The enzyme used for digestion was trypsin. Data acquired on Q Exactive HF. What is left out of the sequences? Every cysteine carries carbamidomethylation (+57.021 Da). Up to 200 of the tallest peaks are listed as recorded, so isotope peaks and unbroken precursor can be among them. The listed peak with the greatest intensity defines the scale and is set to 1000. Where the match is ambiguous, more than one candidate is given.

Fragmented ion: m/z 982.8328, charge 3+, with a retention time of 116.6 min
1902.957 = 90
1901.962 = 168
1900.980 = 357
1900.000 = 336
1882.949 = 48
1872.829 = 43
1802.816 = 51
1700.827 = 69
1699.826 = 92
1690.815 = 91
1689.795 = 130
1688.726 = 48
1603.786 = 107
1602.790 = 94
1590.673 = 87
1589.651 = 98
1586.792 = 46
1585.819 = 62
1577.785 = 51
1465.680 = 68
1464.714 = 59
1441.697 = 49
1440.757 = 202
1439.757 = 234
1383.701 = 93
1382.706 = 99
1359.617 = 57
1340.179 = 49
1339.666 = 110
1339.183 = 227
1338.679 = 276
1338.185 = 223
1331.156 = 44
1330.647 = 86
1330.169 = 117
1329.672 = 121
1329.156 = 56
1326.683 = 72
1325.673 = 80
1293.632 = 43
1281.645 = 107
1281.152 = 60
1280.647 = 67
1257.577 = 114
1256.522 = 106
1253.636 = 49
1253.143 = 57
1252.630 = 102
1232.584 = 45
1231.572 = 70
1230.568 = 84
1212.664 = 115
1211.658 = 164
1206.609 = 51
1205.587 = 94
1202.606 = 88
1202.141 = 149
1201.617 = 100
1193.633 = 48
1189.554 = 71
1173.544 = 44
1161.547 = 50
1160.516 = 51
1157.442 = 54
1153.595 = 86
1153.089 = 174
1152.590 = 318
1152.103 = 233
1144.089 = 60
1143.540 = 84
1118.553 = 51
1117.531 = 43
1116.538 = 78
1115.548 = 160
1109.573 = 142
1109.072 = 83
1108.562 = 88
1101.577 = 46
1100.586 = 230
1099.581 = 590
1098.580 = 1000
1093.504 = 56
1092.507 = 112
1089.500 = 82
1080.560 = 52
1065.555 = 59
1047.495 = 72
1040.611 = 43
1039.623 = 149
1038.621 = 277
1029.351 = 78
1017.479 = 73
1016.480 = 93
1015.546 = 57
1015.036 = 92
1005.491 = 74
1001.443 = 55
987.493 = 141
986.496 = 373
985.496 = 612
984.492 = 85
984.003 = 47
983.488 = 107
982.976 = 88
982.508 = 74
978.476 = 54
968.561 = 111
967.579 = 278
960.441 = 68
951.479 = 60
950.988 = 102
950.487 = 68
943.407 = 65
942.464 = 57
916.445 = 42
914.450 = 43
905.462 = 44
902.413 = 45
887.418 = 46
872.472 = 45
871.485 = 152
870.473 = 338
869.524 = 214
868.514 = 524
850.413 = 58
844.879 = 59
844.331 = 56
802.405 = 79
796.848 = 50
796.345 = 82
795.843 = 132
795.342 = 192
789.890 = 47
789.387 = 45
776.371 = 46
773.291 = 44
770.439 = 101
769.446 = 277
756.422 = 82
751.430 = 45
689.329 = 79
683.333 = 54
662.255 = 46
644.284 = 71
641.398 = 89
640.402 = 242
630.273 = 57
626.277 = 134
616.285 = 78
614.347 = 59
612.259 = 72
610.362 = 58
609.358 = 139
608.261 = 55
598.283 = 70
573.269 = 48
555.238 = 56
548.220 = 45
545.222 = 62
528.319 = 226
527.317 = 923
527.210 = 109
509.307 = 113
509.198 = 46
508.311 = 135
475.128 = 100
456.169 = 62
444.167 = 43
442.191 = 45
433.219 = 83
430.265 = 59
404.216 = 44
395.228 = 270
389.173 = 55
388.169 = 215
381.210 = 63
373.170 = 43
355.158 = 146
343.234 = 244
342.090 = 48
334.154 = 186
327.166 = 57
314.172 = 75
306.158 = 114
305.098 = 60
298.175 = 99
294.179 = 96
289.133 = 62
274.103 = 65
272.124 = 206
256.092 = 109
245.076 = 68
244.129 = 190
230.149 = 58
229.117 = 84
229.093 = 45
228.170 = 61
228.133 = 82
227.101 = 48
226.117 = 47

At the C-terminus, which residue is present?
K (lysine).

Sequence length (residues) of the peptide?
Its length is 28 residues.

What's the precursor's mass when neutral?
Applying (m/z − 1.00728) × 3 yields 2945.477 Da.

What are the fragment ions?
m/z 294.179: y_2
m/z 395.228: y_3
m/z 508.311: y_4
m/z 609.358: y_5
m/z 756.422: y_6
m/z 870.473: y_7
m/z 985.496: y_8
m/z 1098.580: y_9
m/z 1211.658: y_10
m/z 1382.706: y_12
m/z 1439.757: y_13
m/z 1602.790: y_14
m/z 1900.000: y_17
m/z 950.487: y_17^2+
m/z 1108.562: y_20^2+
m/z 1152.103: y_21^2+
m/z 1201.617: y_22^2+
m/z 1280.647: y_24^2+
m/z 1338.185: y_25^2+
m/z 272.124: b_3
m/z 444.167: b_5
m/z 545.222: b_6
m/z 644.284: b_7
m/z 1047.495: b_11
m/z 1080.560: y_9-H2O
m/z 1193.633: y_10-H2O
m/z 1585.819: y_14-NH3
m/z 1882.949: y_17-NH3
m/z 1329.156: y_25-H2O^2+
m/z 1329.672: y_25-NH3^2+
m/z 527.210: b_6-H2O
m/z 626.277: b_7-H2O
m/z 1603.786: b_17-H2O
m/z 916.445: b_19-NH3^2+
m/z 244.129: a_3
m/z 229.093: internal GGN
m/z 256.092: internal N[Deamidated]GT-H2O
m/z 274.103: internal N[Deamidated]GT
m/z 298.175: internal PLS
m/z 373.170: internal VN[Deamidated]GT
m/z 610.362: y_5 M+1
m/z 950.988: y_17^2+ M+1
m/z 986.496: y_8 M+1
m/z 987.493: y_8 M+2
m/z 1099.581: y_9 M+1
m/z 1100.586: y_9 M+2
m/z 1109.072: y_20^2+ M+1
m/z 1109.573: y_20^2+ M+2
m/z 1212.664: y_10 M+1
m/z 1281.152: y_24^2+ M+1
m/z 1281.645: y_24^2+ M+2
m/z 1330.169: y_25-NH3^2+ M+1
m/z 1338.679: y_25^2+ M+1
m/z 1339.183: y_25^2+ M+2
m/z 1383.701: y_12 M+1
m/z 1440.757: y_13 M+1

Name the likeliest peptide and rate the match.
* DGVN[Deamidated]GTVSSTKPLSYGGNIIDNFTLTFK: 95%

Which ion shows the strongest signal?
m/z 1098.580: y_9, the last 9 residues (IDNFTLTFK), charge 1+.